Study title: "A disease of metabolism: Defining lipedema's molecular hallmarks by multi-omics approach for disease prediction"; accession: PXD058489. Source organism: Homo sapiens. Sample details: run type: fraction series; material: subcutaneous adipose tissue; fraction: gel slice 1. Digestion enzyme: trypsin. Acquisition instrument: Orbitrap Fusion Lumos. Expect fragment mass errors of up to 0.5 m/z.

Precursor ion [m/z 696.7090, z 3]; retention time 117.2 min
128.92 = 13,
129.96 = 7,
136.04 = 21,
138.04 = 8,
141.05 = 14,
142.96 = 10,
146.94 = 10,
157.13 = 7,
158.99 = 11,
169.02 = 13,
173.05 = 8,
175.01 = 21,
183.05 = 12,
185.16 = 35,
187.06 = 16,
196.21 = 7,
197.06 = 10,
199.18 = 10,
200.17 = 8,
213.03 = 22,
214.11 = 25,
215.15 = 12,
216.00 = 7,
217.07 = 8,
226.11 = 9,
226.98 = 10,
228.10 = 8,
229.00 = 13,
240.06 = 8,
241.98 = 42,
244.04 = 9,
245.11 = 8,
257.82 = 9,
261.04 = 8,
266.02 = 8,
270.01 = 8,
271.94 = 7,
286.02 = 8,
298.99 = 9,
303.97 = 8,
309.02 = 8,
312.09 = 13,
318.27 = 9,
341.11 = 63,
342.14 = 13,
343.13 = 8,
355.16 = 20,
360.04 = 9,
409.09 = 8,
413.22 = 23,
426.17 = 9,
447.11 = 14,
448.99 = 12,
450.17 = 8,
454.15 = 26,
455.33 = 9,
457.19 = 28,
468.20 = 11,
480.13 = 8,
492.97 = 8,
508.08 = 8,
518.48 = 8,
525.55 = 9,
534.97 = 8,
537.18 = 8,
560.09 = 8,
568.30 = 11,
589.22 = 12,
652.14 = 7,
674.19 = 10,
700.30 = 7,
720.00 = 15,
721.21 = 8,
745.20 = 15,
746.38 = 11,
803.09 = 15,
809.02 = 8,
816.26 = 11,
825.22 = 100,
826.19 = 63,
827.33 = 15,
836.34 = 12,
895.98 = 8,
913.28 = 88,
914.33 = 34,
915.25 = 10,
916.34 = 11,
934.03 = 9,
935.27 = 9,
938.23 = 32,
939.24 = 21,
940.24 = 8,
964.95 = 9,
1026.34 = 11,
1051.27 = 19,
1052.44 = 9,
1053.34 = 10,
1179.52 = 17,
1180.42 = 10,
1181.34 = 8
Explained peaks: 136.04 [imm. Y], 175.01 [y1], 187.06 [a2], 197.06 [b2-H2O], 271.94 [y2-NH3], 312.09 [b3-H2O], 360.04 [y3], 447.11 [y4], 457.19 [y9^2], 492.97 [b4], 560.09 [y5], 674.19 [y6], 720.00 [b6], 745.20 [y7], 816.26 [y8], 913.28 [y9], 914.33 [y9 isotope], 916.34 [b8-H2O], 1026.34 [y10]
What it could be: {"LTDYQVTLQIPAANLSANR": 0.99}
Molecular formula: C91H150N26O30
Monoisotopic mass: 2087.1011 Da
Error: +1.9 ppm
Share of listed intensity explained: 24%
Backbone bonds with an ion: 11 of 18
Source protein: Kinesin-like protein KIF13A (KIF13A, Q9H1H9)
Residues: 702-720
Species: Homo sapiens
Observed mass: 2087.105 Da